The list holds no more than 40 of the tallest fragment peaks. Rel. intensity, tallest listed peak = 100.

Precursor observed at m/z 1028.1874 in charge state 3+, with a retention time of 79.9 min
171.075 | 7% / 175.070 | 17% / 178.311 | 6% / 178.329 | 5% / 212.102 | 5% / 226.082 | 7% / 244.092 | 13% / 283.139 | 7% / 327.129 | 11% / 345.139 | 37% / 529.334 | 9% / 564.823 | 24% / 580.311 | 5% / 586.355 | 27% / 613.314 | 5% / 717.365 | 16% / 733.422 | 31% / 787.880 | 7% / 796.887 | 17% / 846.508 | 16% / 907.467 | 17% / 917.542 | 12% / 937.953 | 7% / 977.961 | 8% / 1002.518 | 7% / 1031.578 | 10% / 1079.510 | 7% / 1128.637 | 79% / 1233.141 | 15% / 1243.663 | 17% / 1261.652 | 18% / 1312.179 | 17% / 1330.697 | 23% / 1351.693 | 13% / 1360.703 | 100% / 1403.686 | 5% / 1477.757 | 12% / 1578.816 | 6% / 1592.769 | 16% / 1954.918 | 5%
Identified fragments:
y_5+: 529.334
y_6+: 586.355
y_7+: 733.422
y_8+: 846.508
y_9+: 917.542
y_10+: 1031.578
y_11+: 1128.637
y_11++: 564.823
y_12+: 1243.663
y_13+: 1330.697
y_14+: 1477.757
y_15+: 1578.816
y_19++: 1002.518
y_23++: 1233.141
y_24++: 1261.652
y_25++: 1312.179
y_26++: 1360.703
b_2+: 175.070
b_11+: 1079.510
b_14+: 1403.686
b_19+: 1954.918
b_19++: 977.961
y_26-H2O++: 1351.693
b_3-H2O+: 244.092
b_4-H2O+: 345.139
int PN: 212.102
int PNA: 283.139
int DPN: 327.129
int PTGPNI: 580.311
Candidates:
- SSSTPTGPNIHPVQTTFSDPNALFGPLTAK: confident
Chemical formula: C137H212N36O45; Explained intensity: 83%; Taxon: Rhodotorula toruloides; Precursor neutral mass: 3081.540 Da; Specificity: one end was not made by the enzyme

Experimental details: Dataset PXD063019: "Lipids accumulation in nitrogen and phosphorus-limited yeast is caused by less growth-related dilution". Species listed for the study: Yarrowia lipolytica and Rhodotorula toruloides. Cryomilled cells lysed in SDS, reduced, NEM-alkylated, methanol-chloroform precipitated, UPS2 spiked, LysC/trypsin digested, medium-pH reverse-phase fractionated into 24 fractions; label-free DDA on nLC-1200 with Orbitrap Fusion Lumos, 90-min gradient. Recorded for this sample: strain: IFO0880; material: cells; method: label-free data-dependent acquisition, Orbitrap Fusion Lumos. Digestion protease: trypsin. The experiment used HCD for fragmentation.